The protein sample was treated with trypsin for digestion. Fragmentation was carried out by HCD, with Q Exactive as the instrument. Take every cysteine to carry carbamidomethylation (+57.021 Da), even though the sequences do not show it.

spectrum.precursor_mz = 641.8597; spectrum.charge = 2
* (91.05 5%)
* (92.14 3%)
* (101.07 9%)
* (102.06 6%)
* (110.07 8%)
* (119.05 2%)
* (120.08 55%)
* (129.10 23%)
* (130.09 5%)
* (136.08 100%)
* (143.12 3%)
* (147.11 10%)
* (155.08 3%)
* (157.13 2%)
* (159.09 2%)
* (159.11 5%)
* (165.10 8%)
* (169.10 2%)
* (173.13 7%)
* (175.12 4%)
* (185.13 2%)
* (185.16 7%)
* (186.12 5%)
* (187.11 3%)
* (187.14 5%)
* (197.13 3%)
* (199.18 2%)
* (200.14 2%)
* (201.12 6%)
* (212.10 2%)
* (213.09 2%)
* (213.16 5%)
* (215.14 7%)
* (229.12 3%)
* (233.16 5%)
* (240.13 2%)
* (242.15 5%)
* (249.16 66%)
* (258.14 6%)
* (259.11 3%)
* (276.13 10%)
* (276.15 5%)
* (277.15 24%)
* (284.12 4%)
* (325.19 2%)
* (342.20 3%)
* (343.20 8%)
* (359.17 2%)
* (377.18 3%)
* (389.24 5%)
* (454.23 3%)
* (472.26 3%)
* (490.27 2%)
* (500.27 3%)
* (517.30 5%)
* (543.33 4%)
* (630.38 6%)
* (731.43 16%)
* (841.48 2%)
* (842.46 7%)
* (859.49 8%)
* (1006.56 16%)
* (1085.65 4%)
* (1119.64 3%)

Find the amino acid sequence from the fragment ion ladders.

With m/z 641.8597 and charge 2+, the precursor has a neutral mass of 1281.705 Da.

The y series goes from the C-terminus, and its starting value is water plus a proton (19.018):
y1 147.11: +128.09 = K
y2 276.15: +129.04 = E
y3 389.24: +113.09 = L/I
y4 517.30: +128.06 = Q
y5 630.38: +113.08 = L/I
y6 731.43: +101.05 = T
y7 859.49: +128.06 = Q
y8 1006.56: +147.07 = F
y9 1119.64: +113.08 = L/I
Difference between MH+ and the last y ion: 163.07 = Y

This spectrum was matched to YLFQTLQIEK, which has a computed mass of 1281.697 Da. The masses do not tell L from I, so that choice is not read from the ladders.

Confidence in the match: very high
Fragment ions: 101.07 = imm Q | 102.06 = imm E | 120.08 = imm F | 129.10 = y_1-H2O | 130.09 = y_1-NH3 | 136.08 = imm Y | 147.11 = y_1 | 187.14 = internal TL-CO | 197.13 = internal TL-H2O | 215.14 = internal TL | 242.15 = internal LQ | 249.16 = a_2 | 258.14 = y_2-H2O | 276.13 = internal FQ | 276.15 = y_2 | 277.15 = b_2 | 325.19 = internal QTL-H2O | 343.20 = internal QTL | 359.17 = internal FQT-H2O | 377.18 = internal FQT | 389.24 = y_3 | 490.27 = internal LFQT | 500.27 = y_4-NH3 | 517.30 = y_4 | 630.38 = y_5 | 731.43 = y_6 | 841.48 = y_7-H2O | 842.46 = y_7-NH3 | 859.49 = y_7 | 1006.56 = y_8 | 1119.64 = y_9